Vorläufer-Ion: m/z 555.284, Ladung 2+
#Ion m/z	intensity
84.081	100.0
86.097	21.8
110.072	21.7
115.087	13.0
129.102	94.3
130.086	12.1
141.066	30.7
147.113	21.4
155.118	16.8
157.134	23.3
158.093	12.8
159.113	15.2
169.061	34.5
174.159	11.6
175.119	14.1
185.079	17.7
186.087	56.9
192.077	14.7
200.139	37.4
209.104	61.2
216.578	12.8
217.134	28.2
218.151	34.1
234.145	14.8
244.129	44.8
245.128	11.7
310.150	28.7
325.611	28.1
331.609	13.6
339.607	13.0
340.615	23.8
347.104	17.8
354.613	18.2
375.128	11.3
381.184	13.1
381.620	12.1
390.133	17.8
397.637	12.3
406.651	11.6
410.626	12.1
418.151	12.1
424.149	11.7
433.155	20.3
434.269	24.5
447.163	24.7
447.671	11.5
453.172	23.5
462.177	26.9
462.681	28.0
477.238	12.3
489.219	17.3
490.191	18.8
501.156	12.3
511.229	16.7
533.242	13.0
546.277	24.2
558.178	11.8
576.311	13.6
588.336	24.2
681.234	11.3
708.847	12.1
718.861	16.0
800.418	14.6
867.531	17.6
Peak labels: 84.081 immonium K-NH3, 129.102 y(1)-H2O+, 209.104 b(2)+, 310.150 b(3)+, 588.336 y(6)+, 546.277 parent-H2O++, 110.072 immonium H, 147.113 y(1)+, 234.145 y(2)+, 800.418 y(8)+, 130.086 y(1)-NH3+
Possible peptides: {"AHTPDPASVSK": "99%"}
PTMs: none
Molecular formula: C47H76N14O17
Matched intensity: 29%
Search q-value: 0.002
Precursor neutral mass: 1108.553 Da
Order not shown by the fragments: A1-H2, P4-D5, P6-V9

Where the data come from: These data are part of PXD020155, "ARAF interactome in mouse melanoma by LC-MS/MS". The sample analysed here came from Mus musculus. Sample details: strain: NRAS-mutated mouse melanoma cells; material: cultured melanoma cells; medium: HAM F-12 with 10% fetal bovine serum; extract: anti-ARAF immunoprecipitation, on-bead tryptic digest. Digestion of the proteins employed trypsin. Fragment spectra were generated by HCD and measured on Q Exactive HF-X.